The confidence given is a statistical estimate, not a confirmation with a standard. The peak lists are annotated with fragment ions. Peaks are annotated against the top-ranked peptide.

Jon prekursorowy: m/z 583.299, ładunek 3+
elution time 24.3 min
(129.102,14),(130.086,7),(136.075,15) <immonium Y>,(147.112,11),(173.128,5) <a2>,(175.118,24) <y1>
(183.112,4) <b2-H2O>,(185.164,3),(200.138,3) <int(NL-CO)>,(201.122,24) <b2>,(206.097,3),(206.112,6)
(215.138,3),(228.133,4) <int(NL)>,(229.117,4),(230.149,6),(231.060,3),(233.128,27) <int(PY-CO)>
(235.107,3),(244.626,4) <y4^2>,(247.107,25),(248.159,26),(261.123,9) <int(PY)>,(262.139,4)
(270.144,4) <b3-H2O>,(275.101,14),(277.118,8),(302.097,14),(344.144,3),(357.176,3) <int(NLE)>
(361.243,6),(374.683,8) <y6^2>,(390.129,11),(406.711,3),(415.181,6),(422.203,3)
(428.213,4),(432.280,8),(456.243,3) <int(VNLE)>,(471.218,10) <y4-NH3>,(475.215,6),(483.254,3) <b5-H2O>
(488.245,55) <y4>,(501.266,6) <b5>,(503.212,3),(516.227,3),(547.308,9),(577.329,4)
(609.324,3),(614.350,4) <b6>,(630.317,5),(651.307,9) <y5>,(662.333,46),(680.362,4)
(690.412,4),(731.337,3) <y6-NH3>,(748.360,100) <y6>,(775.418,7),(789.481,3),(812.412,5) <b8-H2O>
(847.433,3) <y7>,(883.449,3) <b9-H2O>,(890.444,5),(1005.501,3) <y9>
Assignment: LSSVNLESAVPYPTDR
Match probability: 99%
Molecular formula: C76H122N20O27
Bonds covered: 9 of 15
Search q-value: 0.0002
Protein: Laminin subunit alpha-2 (Lama2, Q60675)
Position in protein: 696-711
Taxon: Mus musculus
Order taken from the database: L1-S2, S3-N5, S8-A9, P13-D15

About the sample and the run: The origin of the sample is Mus musculus. Conditions of this sample: genotype: wild type; treatment: anti-MCCA antibody pull-down. The digest was prepared with trypsin. The measurements used Q Exactive as the mass spectrometer and HCD for fragmentation.